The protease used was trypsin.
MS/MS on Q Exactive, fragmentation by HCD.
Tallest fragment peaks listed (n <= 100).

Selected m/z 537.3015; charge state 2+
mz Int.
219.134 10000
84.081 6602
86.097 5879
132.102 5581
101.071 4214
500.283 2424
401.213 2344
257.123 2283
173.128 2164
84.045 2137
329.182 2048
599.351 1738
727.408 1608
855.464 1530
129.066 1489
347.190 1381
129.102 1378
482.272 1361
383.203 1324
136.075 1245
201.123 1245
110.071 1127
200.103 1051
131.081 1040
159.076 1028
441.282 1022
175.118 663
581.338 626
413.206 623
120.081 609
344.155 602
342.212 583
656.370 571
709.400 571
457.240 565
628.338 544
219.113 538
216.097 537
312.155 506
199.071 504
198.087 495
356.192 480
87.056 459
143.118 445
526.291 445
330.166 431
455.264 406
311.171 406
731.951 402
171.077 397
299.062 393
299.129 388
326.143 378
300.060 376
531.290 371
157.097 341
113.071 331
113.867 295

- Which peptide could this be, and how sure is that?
  GTK[GG]VVGAQSL
P(correct): 99%

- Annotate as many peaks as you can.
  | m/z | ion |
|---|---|
| 84.05 | Q-NH3 immonium |
| 86.10 | L/I immonium |
| 101.07 | Q immonium |
| 129.07 | internal GA |
| 129.10 | internal VG-CO |
| 131.08 | a2 |
| 132.10 | y1 |
| 157.10 | internal VG |
| 159.08 | b2 |
| 198.09 | internal QS-H2O |
| 200.10 | internal AQ |
| 201.12 | y2-H2O |
| 216.10 | internal QS |
| 219.13 | y2 |
| 257.12 | internal GAQ |
| 329.18 | y3-H2O |
| 330.17 | y3-NH3 |
| 342.21 | internal K[GG]V |
| 344.16 | internal GAQS |
| 347.19 | y3 |
| 356.19 | internal VGAQ |
| 383.20 | b3-H2O |
| 401.21 | b3 |
| 441.28 | internal K[GG]VV |
| 457.24 | y5-H2O |
| 482.27 | b4-H2O |
| 500.28 | b4 |
| 581.34 | b5-H2O |
| 599.35 | b5 |
| 656.37 | b6 |
| 709.40 | b7-H2O |
| 727.41 | b7 |
| 855.46 | b8 |

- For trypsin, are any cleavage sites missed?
  None were missed.